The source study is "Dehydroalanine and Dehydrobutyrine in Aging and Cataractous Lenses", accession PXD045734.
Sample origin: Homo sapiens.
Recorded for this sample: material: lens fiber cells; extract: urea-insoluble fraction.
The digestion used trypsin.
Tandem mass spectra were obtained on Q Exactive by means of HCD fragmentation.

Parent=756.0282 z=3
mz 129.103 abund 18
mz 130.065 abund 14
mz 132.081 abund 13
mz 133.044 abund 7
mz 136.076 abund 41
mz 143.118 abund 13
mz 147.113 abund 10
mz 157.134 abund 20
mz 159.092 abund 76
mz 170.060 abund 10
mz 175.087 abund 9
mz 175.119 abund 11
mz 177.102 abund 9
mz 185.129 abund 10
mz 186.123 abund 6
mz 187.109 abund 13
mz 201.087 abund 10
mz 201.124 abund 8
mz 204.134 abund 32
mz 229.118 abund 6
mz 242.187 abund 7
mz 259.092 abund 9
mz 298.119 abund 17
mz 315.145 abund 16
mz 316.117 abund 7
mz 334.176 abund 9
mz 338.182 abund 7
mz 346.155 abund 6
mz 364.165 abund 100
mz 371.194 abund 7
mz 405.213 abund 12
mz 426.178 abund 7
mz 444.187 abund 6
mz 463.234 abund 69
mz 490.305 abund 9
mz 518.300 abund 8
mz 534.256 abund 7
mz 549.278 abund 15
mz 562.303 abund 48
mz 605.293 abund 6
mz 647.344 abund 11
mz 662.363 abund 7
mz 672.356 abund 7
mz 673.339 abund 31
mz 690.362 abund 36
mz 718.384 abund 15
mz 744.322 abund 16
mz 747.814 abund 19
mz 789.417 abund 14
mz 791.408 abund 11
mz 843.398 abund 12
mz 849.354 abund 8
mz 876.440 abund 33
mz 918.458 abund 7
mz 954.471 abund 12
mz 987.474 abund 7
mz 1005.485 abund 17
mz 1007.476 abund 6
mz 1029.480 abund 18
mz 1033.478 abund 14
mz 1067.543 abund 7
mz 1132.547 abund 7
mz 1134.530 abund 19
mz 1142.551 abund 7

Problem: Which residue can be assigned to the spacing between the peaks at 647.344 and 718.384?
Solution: Observed difference: 71.040. Matching residue: alanine (A). Residue mass: 71.037.

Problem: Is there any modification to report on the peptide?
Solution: Yes, the peptide has carbamidomethylation on C18.

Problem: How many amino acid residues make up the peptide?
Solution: Peptide length = 20 residues.

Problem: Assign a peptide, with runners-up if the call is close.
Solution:
1. ALYGLEAAEDVEEWQVVC(+57.02)GK (confidence 0.99)

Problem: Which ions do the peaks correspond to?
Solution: 147.11 y1 | 204.13 y2 | 364.17 y3 | 463.23 y4 | 562.30 y5 | 690.36 y6 | 876.44 y7 | 1005.49 y8 | 1134.53 y9 | 185.13 b2 | 405.21 b4 | 518.30 b5 | 647.34 b6 | 718.38 b7 | 789.42 b8 | 918.46 b9 | 1033.48 b10 | 1132.55 b11 | 129.10 y1-H2O | 186.12 y2-H2O | 187.11 y2-NH3 | 346.16 y3-H2O | 673.34 y6-NH3 | 987.47 y8-H2O | 157.13 a2 | 490.31 a5 | 201.09 int. EA | 201.12 int. VE-CO | 229.12 int. VE | 259.09 int. EE | 315.15 int. WQ | 316.12 int. AED | 334.18 int. LYG | 371.19 int. GLEA | 426.18 int. EWQ-H2O | 444.19 int. EWQ | 133.04 Imm-C(cam) | 136.08 Imm-Y | 159.09 Imm-W

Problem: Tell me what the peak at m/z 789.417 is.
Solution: It is b8 at m/z 789.417: the first 8 residues (ALYGLEAA), charge 1+.

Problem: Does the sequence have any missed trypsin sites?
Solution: No, none.